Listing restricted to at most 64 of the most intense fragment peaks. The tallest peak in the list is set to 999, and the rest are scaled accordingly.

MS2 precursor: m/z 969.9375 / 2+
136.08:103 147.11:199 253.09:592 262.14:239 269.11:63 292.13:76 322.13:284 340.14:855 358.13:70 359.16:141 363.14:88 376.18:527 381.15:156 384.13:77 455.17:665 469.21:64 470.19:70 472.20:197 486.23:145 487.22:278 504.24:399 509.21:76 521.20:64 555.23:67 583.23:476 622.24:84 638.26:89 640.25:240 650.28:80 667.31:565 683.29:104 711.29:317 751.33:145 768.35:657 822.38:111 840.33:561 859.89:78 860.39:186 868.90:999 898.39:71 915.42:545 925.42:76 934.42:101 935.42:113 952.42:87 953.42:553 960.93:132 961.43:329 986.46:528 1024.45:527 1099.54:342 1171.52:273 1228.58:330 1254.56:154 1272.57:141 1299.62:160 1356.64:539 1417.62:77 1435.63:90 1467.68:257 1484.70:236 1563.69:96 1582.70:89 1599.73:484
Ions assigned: 147.11 = y_1 +K, 262.14 = y_2 +D, 376.18 = y_3 +N, 504.24 = y_4 +Q, 667.31 = y_5 +Y, 768.35 = y_6 +T, 915.42 = y_7 +F, 986.46 = y_8 +A, 1099.54 = y_9 +L, 1228.58 = y_10 +E, 1299.62 = y_11 +A, 1356.64 = y_12 +G, 1484.70 = y_13 +Q, 1599.73 = y_14 +D, 868.90 = y_15++ +H, 934.42 = y_16++ +M, 340.14 = b_3 +AMH, 455.17 = b_4 +D, 583.23 = b_5 +Q, 640.25 = b_6 +G, 711.29 = b_7 +A, 840.33 = b_8 +E, 953.42 = b_9 +L, 1024.45 = b_10 +A, 1171.52 = b_11 +F, 1272.57 = b_12 +T, 1435.63 = b_13 +Y, 1563.69 = b_14 +Q, 359.16 = y_3-NH3, 486.23 = y_4-H2O, 487.22 = y_4-NH3, 650.28 = y_5-NH3, 751.33 = y_6-NH3, 898.39 = y_7-NH3, 1467.68 = y_13-NH3, 1582.70 = y_14-NH3, 859.89 = y_15-H2O++, 860.39 = y_15-NH3++, 925.42 = y_16-H2O++, 322.13 = b_3-H2O, 622.24 = b_6-H2O, 1254.56 = b_12-H2O, 1417.62 = b_13-H2O, 555.23 = a_5, 683.29 = a_7, 960.93 = prec-H2O++, 961.43 = prec-NH3++, 253.09 = int(HD), 269.11 = int(MH), 292.13 = int(YQ), 358.13 = int(QND), 381.15 = int(HDQ), 384.13 = int(MHD), 521.20 = int(YQND), 136.08 = imm. Y
Best candidate: AMHDQGAELAFTYQNDK (99%)
Molecular formula: C83H123N23O29S; Precursor error: +1.4 ppm; Explained intensity: 95%; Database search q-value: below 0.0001; Taxon: Photorhabdus laumondii

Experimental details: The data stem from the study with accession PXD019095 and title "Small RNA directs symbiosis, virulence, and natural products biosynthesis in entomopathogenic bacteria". The origin of the sample is Photorhabdus laumondii. Cleaved with trypsin. Acquisition was done on Q Exactive.